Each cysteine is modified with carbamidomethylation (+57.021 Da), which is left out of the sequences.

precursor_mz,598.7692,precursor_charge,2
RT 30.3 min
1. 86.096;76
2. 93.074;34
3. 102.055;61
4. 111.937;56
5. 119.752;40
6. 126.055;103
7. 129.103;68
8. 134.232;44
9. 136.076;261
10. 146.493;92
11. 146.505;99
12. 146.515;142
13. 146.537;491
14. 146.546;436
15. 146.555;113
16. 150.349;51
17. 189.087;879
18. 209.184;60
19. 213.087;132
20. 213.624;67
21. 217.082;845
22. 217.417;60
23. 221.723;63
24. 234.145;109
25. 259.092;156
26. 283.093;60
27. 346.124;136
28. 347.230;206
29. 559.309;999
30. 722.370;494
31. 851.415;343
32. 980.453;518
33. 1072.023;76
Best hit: SEEEYPDLSK
Certainty: 0.99
Mods: none
Molecular formula: C51H77N11O22
Calculated monoisotopic mass: 1195.5245 Da
Precursor error: -0.5 ppm
Share of listed intensity explained: 72%
Neutral mass: 1195.524 Da
Order not fixed by the main ion series: S1-E2, P6-D7, S9-K10
Matched peaks: [(559.31, "y5"), (189.09, "a2"), (217.08, "b2"), (980.45, "y8"), (722.37, "y6"), (851.42, "y7"), (136.08, "Imm-Y"), (347.23, "y3"), (259.09, "EE internal"), (346.12, "b3"), (213.09, "PD internal"), (234.15, "y2"), (86.10, "Imm-L/I"), (129.10, "y1-H2O"), (102.06, "Imm-E")]

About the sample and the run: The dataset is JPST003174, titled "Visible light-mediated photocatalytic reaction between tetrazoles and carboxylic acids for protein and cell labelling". Sample details: material: aldolase protein. The peptides come from proteins digested with trypsin. Which fragmentation method? HCD.